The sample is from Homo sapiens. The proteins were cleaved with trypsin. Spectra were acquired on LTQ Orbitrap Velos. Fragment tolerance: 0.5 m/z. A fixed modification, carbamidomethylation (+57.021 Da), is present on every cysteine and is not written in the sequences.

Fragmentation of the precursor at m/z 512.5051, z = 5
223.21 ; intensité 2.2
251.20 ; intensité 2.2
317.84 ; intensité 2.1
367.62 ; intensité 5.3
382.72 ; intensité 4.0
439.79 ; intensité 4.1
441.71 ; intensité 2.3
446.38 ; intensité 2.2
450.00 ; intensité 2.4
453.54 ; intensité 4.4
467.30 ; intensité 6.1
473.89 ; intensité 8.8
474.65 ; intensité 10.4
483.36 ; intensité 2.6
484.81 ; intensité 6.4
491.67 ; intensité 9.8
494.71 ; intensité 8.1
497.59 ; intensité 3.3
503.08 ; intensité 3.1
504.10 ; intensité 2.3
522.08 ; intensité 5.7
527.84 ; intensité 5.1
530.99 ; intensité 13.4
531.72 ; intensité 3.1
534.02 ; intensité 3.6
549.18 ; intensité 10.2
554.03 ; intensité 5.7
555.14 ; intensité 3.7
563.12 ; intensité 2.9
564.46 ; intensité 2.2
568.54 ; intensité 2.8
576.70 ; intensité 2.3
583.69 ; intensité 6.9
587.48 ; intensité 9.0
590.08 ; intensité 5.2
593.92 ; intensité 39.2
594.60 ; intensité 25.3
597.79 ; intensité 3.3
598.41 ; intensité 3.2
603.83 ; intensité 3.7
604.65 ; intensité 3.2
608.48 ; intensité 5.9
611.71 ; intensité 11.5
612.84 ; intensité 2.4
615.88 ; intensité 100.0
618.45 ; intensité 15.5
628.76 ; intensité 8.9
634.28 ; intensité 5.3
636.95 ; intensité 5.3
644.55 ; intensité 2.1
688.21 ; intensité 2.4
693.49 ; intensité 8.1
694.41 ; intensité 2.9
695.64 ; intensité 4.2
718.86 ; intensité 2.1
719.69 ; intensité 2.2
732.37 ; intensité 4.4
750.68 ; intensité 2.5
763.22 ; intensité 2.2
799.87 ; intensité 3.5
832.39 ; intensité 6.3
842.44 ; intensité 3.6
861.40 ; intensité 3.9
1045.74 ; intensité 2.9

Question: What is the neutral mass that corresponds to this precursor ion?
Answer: M = (m/z − 1.00728) × 5 = 2557.489 Da.

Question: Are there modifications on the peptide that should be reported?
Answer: No reportable modification.

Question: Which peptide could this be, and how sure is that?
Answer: VSYQKLLKYYVLNALKHRPPK 99%

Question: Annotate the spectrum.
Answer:
473.89 y8++
530.99 y9++
587.48 y10++
593.92 b15-H2O+++
634.28 y5
693.49 b11++
832.39 b7
842.44 b14++

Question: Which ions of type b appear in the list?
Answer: b7, b11 and b14.

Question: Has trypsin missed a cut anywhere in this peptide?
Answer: 3 missed: after K5, K8 and K16.

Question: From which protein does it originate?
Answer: Pre-mRNA-processing-splicing factor 8 (PRPF8, Q6P2Q9), residues 445 to 465.

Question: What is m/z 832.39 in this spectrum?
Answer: The peak at m/z 832.39 comes from b7, that is, the first 7 residues (VSYQKLL), charge 1+.